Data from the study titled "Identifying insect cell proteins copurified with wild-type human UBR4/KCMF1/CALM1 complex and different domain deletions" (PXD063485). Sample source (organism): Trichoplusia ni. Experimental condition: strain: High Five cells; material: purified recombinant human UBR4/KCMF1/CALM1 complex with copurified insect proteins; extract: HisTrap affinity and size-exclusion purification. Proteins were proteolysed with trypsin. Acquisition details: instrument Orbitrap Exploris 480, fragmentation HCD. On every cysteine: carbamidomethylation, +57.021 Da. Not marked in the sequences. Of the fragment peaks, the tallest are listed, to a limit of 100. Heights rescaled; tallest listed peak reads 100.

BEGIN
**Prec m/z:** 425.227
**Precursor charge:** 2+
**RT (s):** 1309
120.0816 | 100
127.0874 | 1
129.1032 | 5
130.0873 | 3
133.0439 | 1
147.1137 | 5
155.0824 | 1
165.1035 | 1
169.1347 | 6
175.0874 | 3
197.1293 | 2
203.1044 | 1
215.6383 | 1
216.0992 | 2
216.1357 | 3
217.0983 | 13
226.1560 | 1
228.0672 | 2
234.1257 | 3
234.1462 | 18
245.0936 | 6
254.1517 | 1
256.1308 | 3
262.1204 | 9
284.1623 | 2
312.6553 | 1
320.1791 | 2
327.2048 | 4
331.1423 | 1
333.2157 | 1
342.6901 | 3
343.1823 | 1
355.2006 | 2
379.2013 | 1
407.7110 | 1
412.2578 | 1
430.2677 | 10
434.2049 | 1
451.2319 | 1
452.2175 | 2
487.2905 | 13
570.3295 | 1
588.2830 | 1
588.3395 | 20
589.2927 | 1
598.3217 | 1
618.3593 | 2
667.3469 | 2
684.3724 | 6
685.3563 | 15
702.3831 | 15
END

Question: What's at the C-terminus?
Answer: Lysine, K.

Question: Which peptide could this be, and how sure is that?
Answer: FNTGPVSK
Posterior probability: 99%

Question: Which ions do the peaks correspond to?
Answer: imm(F) 120.0816; internal GP-28 127.0874; y1-18 129.1032; y1-17 130.0873; y1 147.1137; internal GP 155.0824; internal PV-28 169.1347; internal PV 197.1293; y4(2+) 215.6383; internal NT 216.0992; y2-18 216.1357; a2 234.1257; y2 234.1462; b2-17 245.0936; internal GPV 254.1517; internal TGP 256.1308; b2 262.1204; internal PVS 284.1623; y3 333.2157; y7-18(2+) 342.6901; y7-17(2+) 343.1823; internal TGPV 355.2006; y4-18 412.2578; y4 430.2677; y5 487.2905; y6-18 570.3295; y6 588.3395; y7-18 684.3724; y7-17 685.3563; y7 702.3831

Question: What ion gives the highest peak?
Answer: m/z: 120.0816 | Ion: imm(F) | Description: the immonium ion of phenylalanine